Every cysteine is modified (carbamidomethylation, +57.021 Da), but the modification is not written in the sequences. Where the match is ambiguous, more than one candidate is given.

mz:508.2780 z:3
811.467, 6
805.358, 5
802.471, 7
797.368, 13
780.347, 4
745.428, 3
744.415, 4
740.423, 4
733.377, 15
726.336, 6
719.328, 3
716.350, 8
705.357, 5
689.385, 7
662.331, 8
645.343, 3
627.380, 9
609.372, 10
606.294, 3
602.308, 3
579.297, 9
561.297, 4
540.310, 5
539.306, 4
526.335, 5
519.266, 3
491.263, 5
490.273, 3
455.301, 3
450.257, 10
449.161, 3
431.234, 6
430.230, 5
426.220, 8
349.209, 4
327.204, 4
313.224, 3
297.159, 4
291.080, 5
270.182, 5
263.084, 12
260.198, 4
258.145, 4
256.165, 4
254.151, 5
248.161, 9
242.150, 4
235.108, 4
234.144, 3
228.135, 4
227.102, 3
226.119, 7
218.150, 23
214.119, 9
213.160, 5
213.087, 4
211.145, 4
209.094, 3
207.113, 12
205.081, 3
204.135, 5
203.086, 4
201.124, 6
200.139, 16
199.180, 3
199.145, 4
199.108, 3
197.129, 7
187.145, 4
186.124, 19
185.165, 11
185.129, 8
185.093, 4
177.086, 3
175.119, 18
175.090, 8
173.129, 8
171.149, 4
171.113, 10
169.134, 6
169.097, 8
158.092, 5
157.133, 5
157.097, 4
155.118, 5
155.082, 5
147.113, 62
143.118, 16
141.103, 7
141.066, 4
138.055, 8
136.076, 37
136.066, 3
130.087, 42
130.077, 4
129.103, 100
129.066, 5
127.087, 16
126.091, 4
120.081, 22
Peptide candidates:
- AKLAAATVAM(ox)ETTTK (0.99)
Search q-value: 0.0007
Neutral mass: 1521.812 Da
Order taken from the database: A1-K2
Marked peaks:
| m/z | ion |
|---|---|
| 129.103 | y1-H2O+ |
| 130.087 | y1-NH3+ |
| 147.113 | y1+ |
| 200.139 | b2+ |
| 214.119 | internal AAA |
| 248.161 | y2+ |
| 256.165 | internal LAA |
| 313.224 | b3+ |
| 327.204 | internal LAAA |
| 349.209 | y3+ |
| 450.257 | y4+ |
| 455.301 | b5+ |
| 526.335 | b6+ |
| 579.297 | y5+ |
| 609.372 | b7-H2O+ |
| 627.380 | b7+ |
| 726.336 | y6+ |
| 733.377 | y7-CH4SO+ |
| 780.347 | y7-NH3+ |
| 797.368 | y7+ |

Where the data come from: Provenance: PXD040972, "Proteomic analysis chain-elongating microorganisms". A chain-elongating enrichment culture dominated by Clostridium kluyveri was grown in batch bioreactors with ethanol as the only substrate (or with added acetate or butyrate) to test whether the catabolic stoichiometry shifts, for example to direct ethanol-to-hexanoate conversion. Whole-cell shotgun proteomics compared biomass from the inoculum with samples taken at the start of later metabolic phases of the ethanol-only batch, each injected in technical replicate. Experimental condition: organism: Clostridium kluyveri-dominated enrichment culture; material: cell pellet; medium: mineral medium. Protein digestion was performed with trypsin. Mass spectrometer Q Exactive, fragmentation HCD.